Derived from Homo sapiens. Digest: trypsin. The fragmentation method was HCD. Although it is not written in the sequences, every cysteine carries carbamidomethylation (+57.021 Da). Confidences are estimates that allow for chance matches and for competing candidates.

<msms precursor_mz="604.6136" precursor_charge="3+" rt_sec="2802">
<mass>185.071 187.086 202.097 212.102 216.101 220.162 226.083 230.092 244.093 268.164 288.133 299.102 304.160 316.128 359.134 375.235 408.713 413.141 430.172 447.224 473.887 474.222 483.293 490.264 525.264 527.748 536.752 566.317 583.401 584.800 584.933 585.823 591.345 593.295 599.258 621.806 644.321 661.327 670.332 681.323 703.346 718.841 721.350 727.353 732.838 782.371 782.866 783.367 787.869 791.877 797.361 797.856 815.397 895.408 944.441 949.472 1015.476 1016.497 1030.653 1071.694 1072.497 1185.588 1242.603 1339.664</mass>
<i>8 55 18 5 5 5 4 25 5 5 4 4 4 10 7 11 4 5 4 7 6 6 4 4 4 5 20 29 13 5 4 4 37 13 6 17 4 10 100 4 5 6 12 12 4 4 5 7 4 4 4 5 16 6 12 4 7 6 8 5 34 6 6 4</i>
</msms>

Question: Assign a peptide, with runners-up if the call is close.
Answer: [Carbamyl]-WENPGLGAESHTDSLR (99%)

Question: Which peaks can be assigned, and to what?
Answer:
202.097: a1
212.102: internal NP
226.083: internal EN-H2O
230.092: b1
244.093: internal EN
268.164: internal PGL
359.134: b2
375.235: y3
447.224: y13+++
490.264: y4
525.264: internal PGLGAE
527.748: y10-H2O++
536.752: y10++
593.295: y11++
621.806: y12++
661.327: y13-H2O++
670.332: y13++
718.841: y14-NH3++
727.353: y14++
782.866: y15-H2O++
783.367: y15-NH3++
791.877: y15++
797.361: b7
815.397: y7
944.441: y8
1015.476: y9
1072.497: y10
1185.588: y11
1242.603: y12
1339.664: y13